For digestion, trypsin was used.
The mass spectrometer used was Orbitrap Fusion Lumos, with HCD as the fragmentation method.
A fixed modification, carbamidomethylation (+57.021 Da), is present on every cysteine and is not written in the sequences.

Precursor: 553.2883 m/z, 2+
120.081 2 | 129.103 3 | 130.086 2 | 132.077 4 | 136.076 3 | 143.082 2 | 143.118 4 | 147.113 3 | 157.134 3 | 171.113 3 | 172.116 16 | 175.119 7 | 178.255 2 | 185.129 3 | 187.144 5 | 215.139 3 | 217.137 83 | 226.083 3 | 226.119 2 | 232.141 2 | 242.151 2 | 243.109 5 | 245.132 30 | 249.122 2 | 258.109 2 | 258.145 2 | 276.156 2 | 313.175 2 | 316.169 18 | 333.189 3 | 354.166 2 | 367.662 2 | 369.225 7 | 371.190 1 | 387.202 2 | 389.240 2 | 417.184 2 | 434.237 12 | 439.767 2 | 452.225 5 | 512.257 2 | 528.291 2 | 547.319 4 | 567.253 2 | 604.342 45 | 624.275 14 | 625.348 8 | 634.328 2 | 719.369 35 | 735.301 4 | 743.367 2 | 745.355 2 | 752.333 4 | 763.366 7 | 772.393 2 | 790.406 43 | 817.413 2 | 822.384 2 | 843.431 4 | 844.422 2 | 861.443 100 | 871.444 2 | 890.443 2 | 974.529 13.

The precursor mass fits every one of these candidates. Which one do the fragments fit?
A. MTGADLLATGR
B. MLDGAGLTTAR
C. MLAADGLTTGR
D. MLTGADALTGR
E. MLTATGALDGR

Choice C (MLAADGLTTGR).

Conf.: 99%
Ion assignments:
y1 175.12
y2 232.14
y3 333.19
y4 434.24
y5 547.32
y6 604.34
y7 719.37
y8 790.41
y9 861.44
y10 974.53
b2 245.13
b3 316.17
b4 387.20
y8-18 772.39
y9-18 843.43
y9-17 844.42
a2 217.14
internal AA 143.08
internal GL-28 143.12
internal LA-28 157.13
internal GL 171.11
internal LA 185.13
internal LT-28 187.14
internal LT 215.14
internal AAD 258.11
internal LAAD 371.19